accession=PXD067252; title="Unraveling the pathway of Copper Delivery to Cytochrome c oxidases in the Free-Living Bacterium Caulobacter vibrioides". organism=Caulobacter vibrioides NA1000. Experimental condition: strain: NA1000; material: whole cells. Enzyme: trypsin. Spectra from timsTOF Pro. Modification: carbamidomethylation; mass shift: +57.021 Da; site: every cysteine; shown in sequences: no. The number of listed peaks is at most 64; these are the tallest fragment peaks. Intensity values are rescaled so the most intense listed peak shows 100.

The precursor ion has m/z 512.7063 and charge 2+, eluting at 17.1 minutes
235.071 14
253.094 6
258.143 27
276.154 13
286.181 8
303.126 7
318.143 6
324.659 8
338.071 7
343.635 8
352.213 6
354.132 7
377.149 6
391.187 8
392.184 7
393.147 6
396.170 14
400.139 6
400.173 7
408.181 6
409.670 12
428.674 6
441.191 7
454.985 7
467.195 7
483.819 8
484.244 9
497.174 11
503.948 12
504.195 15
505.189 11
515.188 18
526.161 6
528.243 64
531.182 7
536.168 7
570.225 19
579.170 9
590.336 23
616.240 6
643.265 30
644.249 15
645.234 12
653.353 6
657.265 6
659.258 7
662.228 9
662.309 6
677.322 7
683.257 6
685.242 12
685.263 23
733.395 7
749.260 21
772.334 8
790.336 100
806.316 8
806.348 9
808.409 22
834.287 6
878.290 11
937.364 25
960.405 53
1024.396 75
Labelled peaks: 276.154 = y2 +EK, 391.187 = y3 +D, 528.243 = y4 +H, 643.265 = y5 +D, 790.336 = y6 +F, 937.364 = y7 +M[+15.9949], 235.071 = b2 +SM[+15.9949], 497.174 = b4 +FD, 749.260 = b6 +HD, 878.290 = b7 +E, 258.143 = y2-H2O, 772.334 = y6-H2O, 318.143 = b3-CH4SO, 570.225 = b5-CH4SO, 504.195 = p-NH3++, 1024.396 = p, 515.188 = int(FDHD)
Proposed peptide: SM[+15.9949]FDHDEK 99%
Modifications: oxidation on M2; Formula: C42H61N11O17S; Calculated mass: 1023.3968 Da; Precursor mass error: +1.3 ppm; Explained intensity: 50%; Protein: Protein translocase subunit SecA (secA, B8H392); Position in protein: 250-257; Taxon: Caulobacter vibrioides; Residues whose order the peaks leave open: none